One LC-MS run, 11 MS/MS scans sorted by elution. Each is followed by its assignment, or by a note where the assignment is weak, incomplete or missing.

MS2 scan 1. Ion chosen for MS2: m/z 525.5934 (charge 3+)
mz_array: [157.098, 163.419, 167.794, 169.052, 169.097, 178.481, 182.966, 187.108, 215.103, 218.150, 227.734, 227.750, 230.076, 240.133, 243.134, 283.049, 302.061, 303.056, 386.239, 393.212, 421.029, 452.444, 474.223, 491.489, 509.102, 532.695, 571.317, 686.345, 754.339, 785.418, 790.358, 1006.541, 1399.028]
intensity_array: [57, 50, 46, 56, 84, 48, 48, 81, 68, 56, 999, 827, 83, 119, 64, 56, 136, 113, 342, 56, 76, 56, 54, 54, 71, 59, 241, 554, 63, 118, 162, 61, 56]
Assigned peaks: y2 = 218.150, y4 = 386.239, y7 = 571.317, y8 = 686.345, y9 = 785.418, y9^2 = 393.212, b2 = 187.108, b5 = 474.223, b8 = 790.358, b2-18 = 169.097, int. DGG = 230.076, int. APA = 240.133
Proposed peptide: VSTADSTQVDGGAPAAK - 90%
Molecular formula: C64H107N19O27; Calculated monoisotopic mass: 1573.7584 Da; Share of listed intensity explained: 39%; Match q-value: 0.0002; Stretches of unproven order: V1-S2, T3-D5, S6-Q8, G11-A13, P14-A15, A16-K17

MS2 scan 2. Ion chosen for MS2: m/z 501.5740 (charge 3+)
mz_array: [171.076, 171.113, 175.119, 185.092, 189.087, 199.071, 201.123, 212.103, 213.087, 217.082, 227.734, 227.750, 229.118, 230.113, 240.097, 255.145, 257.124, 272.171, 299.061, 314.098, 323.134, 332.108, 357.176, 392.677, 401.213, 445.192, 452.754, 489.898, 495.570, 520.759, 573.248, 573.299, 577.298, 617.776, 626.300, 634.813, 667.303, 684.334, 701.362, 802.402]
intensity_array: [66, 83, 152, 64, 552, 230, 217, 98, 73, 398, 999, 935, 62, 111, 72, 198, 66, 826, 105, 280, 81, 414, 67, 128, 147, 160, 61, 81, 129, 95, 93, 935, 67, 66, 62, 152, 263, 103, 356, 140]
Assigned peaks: y1 = 175.119, y2 = 272.171, y3 = 401.213, y5 = 573.299, y6 = 701.362, y7 = 802.402, b2 = 217.082, b3 = 332.108, b4 = 445.192, b5 = 573.248, y2-17 = 255.145, y6-17 = 684.334, y9-18^2 = 520.759, y10-18^2 = 577.298, y11-18^2 = 634.813, b2-18 = 199.071, b3-18 = 314.098, a2 = 189.087, parent-18^3 = 495.570, int. DL-28 = 201.123, int. QT-18 = 212.103, int. DL = 229.118, int. QT = 230.113, int. QQ = 257.124, int. DLQ = 357.176
Proposed peptide: DTDLQQTQATEPR - 99%
Molecular formula: C60H99N19O26; Calculated monoisotopic mass: 1501.7009 Da; Share of listed intensity explained: 66%; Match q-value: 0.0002; Stretches of unproven order: D1-T2, A9-T10

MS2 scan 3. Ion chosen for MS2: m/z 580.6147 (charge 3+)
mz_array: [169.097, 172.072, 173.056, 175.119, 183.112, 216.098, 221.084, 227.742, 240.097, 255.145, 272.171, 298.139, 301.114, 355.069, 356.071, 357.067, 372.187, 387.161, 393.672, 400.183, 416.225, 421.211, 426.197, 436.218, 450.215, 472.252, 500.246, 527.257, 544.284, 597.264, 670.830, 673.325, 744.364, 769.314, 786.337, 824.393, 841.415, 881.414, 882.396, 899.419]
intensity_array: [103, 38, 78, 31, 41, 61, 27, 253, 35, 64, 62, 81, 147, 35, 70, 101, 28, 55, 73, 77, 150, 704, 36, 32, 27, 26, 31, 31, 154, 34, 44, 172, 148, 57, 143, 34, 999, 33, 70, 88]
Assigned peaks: y1 = 175.119, y2 = 272.171, y4 = 416.225, y5 = 544.284, y6 = 673.325, y7 = 744.364, y8 = 841.415, y8^2 = 421.211, y13^2 = 670.830, b2 = 173.056, b3 = 301.114, b4 = 400.183, b8 = 786.337, b9 = 899.419, y2-17 = 255.145, y5-17 = 527.257, y8-17 = 824.393, b6-18 = 597.264, b8-17 = 769.314, b9-18 = 881.414, b9-17 = 882.396, a4 = 372.187, int. PA = 169.097, int. NG = 172.072, int. SQ = 216.098, int. PAE = 298.139, int. SQNG = 387.161, int. PAEQ = 426.197
Proposed peptide: GDQVSQNGLPAEQGSPR - 99%
Molecular formula: C70H114N24O28; Calculated monoisotopic mass: 1738.8234 Da; Share of listed intensity explained: 83%; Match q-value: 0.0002; Stretches of unproven order: G1-D2, S5-G8, G14-S15

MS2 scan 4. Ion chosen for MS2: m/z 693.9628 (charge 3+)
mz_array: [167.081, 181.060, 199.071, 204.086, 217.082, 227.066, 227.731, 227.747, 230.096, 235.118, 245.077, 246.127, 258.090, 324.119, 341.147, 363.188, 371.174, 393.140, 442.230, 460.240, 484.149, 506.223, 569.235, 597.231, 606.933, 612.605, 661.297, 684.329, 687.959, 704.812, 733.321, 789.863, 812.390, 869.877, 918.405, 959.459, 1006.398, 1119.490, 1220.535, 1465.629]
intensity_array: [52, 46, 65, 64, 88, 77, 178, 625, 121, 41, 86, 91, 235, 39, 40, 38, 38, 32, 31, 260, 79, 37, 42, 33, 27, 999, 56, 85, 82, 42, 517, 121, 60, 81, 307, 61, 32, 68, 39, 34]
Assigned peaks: y3 = 363.188, y4 = 460.240, y6 = 684.329, y7 = 812.390, y8 = 959.459, y9 = 1119.490, y10 = 1220.535, y11^2 = 661.297, y12^2 = 704.812, y13 = 1465.629, y13^2 = 733.321, y14^2 = 789.863, y15^2 = 869.877, y16^2 = 918.405, y16^3 = 612.605, b2 = 245.077, y4-18 = 442.230, b2-18 = 227.066, b3-18 = 324.119, b4-18 = 484.149, b5-18 = 597.231, a2 = 217.082, parent-18^3 = 687.959, int. PC[Carbamidomethyl]-28 = 230.096, int. HP = 235.118, int. PC[Carbamidomethyl] = 258.090, int. PC[Carbamidomethyl]I = 371.174
Proposed peptide: EDPC[Carbamidomethyl]IGSTTC[Carbamidomethyl]FQSHPSEK - 99%
Molecular formula: C85H130N24O33S2; Calculated monoisotopic mass: 2078.8674 Da; Share of listed intensity explained: 74%; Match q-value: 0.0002; Stretches of unproven order: E1-D2, S13-H14, S16-K18

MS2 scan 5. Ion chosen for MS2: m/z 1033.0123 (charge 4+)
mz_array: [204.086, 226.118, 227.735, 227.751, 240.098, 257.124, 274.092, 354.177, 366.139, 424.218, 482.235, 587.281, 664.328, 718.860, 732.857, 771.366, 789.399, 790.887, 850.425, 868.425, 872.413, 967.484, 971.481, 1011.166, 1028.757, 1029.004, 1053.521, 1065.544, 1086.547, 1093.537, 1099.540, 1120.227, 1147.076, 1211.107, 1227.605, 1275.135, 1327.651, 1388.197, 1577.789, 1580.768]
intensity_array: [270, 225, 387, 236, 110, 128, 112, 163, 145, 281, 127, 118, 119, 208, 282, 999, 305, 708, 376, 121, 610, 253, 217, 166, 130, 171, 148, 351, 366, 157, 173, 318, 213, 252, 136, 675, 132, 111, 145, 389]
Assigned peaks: y4 = 424.218, y5 = 587.281, y7 = 771.366, y8 = 872.413, y9 = 971.481, y10 = 1099.540, y11 = 1227.605, y14 = 1580.768, y14^2 = 790.887, b7 = 868.425, b9 = 1093.537, b11 = 1327.651, b11^2 = 664.328, b12^2 = 732.857, b13 = 1577.789, b13^2 = 789.399, b17^2 = 967.484, b19^2 = 1065.544, b20^2 = 1147.076, b21^2 = 1211.107, b22^2 = 1275.135, b22^3 = 850.425, b27^3 = 1053.521, b28^3 = 1086.547, b29^3 = 1120.227, parent-17^4 = 1028.757, int. QP = 226.118, int. QQ = 257.124, int. QQP = 354.177, int. QQQP = 482.235, parent-17^4 M+1 = 1029.004
Proposed peptide: RPTEQQQPQPHHIPTSAPVYQQPQQQQVTPSYGGYK - 90%
Molecular formula: C182H274N54O57; Calculated monoisotopic mass: 4128.0202 Da; Share of listed intensity explained: 83%; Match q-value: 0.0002; Stretches of unproven order: R1-Q7, P8-Q9, P10-H11, P14-A17, P18-V19, P23-Q25, P30-S31, G33-K36

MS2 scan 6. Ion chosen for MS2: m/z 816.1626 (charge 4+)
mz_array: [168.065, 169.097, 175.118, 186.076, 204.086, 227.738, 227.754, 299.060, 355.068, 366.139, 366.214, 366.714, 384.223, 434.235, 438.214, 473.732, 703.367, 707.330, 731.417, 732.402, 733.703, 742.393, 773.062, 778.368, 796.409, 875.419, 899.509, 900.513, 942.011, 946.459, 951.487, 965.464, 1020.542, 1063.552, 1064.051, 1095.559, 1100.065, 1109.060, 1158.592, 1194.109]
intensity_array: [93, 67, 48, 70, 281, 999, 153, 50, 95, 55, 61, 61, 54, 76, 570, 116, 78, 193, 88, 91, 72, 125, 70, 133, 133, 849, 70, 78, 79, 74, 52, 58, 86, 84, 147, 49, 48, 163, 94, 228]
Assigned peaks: y1 = 175.118, y4 = 434.235, y7 = 707.330, y8 = 778.368, y9 = 875.419, y9^2 = 438.214, y10 = 946.459, y10^2 = 473.732, b4 = 384.223, b19^2 = 942.011, b22^2 = 1109.060, b23^2 = 1158.592, b24^2 = 1194.109, b24^3 = 796.409, b4-18 = 366.214, int. PA = 169.097
Proposed peptide: AALQPGRPAPVTVTGHVTESSC[Carbamidomethyl]VAPAGTDATSR - 90%
Molecular formula: C136H225N43O48S; Calculated monoisotopic mass: 3260.6208 Da; Share of listed intensity explained: 49%; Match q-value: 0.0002; Stretches of unproven order: A1-Q4, P5-E19, S20-C22, G27-D29, A30-S32

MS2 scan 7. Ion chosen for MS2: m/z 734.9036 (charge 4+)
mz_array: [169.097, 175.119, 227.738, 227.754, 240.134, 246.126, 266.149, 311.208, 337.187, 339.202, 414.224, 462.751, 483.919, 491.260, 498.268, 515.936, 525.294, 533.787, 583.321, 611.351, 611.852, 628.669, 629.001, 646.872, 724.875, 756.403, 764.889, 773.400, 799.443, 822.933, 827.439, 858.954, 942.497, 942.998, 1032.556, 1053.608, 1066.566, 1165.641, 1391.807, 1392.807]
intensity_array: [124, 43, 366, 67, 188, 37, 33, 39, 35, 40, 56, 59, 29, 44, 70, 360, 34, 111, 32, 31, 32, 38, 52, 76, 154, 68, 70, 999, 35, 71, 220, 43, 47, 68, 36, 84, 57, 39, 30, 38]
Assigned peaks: y1 = 175.119, y10^2 = 525.294, y14^2 = 724.875, y15^2 = 773.400, y15^3 = 515.936, y16^2 = 822.933, y19^2 = 942.497, y19^3 = 628.669, b12 = 1053.608, b16 = 1391.807, y10-17 = 1032.556, y15-17^2 = 764.889, int. PA = 169.097, int. PAA = 240.134, int. PPA = 266.149, int. PPAA = 337.187, int. PAAV = 339.202, int. PPPAAG = 491.260, y19^3 M+1 = 629.001, y19^2 M+1 = 942.998, b16 M+1 = 1392.807
Proposed peptide: LLPPPAAGPPAAPAAVPPAAC[Carbamidomethyl]PPRPTAPASR - 60%; none of these - 40%

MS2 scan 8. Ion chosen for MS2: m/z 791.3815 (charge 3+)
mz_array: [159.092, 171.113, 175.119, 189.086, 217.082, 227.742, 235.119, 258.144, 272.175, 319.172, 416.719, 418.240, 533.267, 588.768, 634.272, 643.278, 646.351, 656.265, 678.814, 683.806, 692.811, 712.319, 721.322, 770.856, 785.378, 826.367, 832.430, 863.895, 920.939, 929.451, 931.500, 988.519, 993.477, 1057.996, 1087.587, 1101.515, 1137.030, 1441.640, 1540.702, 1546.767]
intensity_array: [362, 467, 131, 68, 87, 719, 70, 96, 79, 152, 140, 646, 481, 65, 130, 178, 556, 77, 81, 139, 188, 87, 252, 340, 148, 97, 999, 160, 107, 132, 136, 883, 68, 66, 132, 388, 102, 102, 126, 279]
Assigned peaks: y1 = 175.119, y3 = 319.172, y4 = 418.240, y5 = 533.267, y6 = 646.351, y7 = 832.430, y7^2 = 416.719, y8 = 931.500, y9 = 988.519, y10 = 1087.587, y14 = 1546.767, y17^2 = 929.451, y18^2 = 993.477, y19^2 = 1057.996, y20^2 = 1101.515, y21^2 = 1137.030, b2 = 171.113, b3 = 258.144, b8 = 826.367, b12^2 = 643.278, b13^2 = 692.811, b14 = 1441.640, b14^2 = 721.322, b15 = 1540.702, b15^2 = 770.856, b16^2 = 863.895, y17-17^2 = 920.939, b12-18^2 = 634.272, b13-18^2 = 683.806, b14-18^2 = 712.319, parent-18^3 = 785.378, int. SE-28 = 189.086, int. SE = 217.082, int. HP = 235.119, immonium W = 159.092
Proposed peptide: VASEQSSHPTC[Carbamidomethyl]TVGVWIDVGSR - 99%
Molecular formula: C100H158N30O35S; Calculated monoisotopic mass: 2371.1227 Da; Share of listed intensity explained: 89%; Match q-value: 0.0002; Stretches of unproven order: S6-H8, P9-T12, G20-S21

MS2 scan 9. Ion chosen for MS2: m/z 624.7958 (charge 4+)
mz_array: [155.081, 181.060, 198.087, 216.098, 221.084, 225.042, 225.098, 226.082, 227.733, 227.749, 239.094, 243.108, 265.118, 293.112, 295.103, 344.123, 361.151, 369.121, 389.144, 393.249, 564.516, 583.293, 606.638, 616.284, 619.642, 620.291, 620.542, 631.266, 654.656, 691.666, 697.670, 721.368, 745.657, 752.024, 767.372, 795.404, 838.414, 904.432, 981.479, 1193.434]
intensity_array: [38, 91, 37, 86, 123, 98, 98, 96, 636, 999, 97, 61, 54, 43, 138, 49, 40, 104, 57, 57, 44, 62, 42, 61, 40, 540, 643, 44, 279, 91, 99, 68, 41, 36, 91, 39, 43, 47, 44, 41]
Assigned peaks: y3 = 393.249, y6 = 767.372, y7 = 904.432, y12^2 = 721.368, y14^2 = 838.414, y16^3 = 606.638, y18^2 = 981.479, y18^3 = 654.656, y19^3 = 697.670, y20^3 = 752.024, b2 = 243.108, b2-18 = 225.098, b2-17 = 226.082, b3-17 = 389.144, b12-18^2 = 631.266, parent-18^4 = 620.291, parent-17^4 = 620.542, int. SGA-18 = 198.087, int. SGA = 216.098, int. YE-28 = 265.118, int. YE = 293.112
Proposed peptide: QNYESGAASFHSLSLHMQDFVK - 90%
Molecular formula: C110H162N30O35S; Calculated monoisotopic mass: 2495.1540 Da; Share of listed intensity explained: 48%; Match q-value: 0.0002; Stretches of unproven order: Q1-N2, S5-G6, S9-F10, H11-L15, M17-D19, F20-K22

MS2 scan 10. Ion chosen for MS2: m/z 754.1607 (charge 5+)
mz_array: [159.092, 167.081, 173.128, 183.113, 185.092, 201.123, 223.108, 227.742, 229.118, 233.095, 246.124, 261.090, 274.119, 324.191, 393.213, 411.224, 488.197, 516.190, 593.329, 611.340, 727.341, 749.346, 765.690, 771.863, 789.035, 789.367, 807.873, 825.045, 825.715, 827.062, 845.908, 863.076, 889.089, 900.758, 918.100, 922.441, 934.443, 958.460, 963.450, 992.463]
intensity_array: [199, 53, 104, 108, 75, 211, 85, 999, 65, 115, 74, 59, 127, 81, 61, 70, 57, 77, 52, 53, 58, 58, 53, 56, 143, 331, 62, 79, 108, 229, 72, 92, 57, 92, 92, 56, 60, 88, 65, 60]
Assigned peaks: y5 = 593.329, y14^2 = 845.908, y20^3 = 825.045, y22^3 = 900.758, y23^3 = 934.443, y24^3 = 963.450, y25^3 = 992.463, b2 = 229.118, b3-18 = 324.191, b4-18 = 411.224, b6-18 = 611.340, a2 = 201.123, immonium W = 159.092
Proposed peptide: EVLSISYSSTNLEWLHGC[Carbamidomethyl]PPPYHTFEEPSYVK - 90%
Molecular formula: C173H248N40O53S; Calculated monoisotopic mass: 3765.7661 Da; Share of listed intensity explained: 25%; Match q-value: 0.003; Stretches of unproven order: E1-V2, L3-Y7, N11-L12, E13-C18, P19-E27, P28-K32

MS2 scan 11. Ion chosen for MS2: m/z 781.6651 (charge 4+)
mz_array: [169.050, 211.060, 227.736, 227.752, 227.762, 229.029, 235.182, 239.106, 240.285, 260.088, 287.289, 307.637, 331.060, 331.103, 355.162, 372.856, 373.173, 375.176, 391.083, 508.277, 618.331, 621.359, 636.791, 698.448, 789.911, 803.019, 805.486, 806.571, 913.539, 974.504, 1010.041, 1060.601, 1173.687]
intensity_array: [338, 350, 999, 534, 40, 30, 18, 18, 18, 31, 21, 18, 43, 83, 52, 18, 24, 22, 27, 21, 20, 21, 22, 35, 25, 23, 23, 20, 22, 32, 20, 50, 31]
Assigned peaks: y6 = 698.448, y8 = 913.539, y9 = 1060.601, y10 = 1173.687, b3 = 260.088, b4 = 373.173, b4-18 = 355.162
Proposed peptide: DGSIPLPAEILAGGC[Carbamidomethyl]AGGSQVIFTNPLEIVK - 60%; none of these - 40%

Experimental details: Digestion enzyme: trypsin. Fragmentation type: HCD.